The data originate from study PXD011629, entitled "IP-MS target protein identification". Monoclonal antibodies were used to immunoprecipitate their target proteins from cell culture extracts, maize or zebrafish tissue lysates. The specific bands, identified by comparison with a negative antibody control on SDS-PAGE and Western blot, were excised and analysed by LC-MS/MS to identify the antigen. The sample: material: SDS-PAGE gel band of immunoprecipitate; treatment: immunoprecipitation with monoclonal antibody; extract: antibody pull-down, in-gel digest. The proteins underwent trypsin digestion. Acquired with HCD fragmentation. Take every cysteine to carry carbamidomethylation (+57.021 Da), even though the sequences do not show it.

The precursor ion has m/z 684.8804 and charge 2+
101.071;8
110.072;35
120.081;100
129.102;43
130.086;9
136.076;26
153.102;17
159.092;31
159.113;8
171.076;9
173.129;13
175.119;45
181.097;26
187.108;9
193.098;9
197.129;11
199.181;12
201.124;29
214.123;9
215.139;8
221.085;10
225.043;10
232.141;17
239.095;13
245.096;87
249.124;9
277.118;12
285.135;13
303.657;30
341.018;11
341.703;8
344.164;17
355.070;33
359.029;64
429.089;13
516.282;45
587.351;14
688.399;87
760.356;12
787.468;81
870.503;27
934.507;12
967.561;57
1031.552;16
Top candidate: [-17.0265]-QIIPM[+15.9949]VTELIGR [near certain, 99%]
Molecular formula: C61H105N15O18S; Theoretical neutral mass: 1367.7483 Da; Matched intensity: 38%; Bond coverage: 7 of 11; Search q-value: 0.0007; Stretches of unproven order: Q1-I3, E8-I10
Explained peaks:
y1	175.12
y2	232.14
y5	587.35
y6	688.40
y7	787.47
y8	934.51
y9	1031.55
y9++	516.28
y8-CH4SO	870.50
y9-CH4SO	967.56
a2	197.13
PM[+15.9949]V internal	344.16
Q immonium	101.07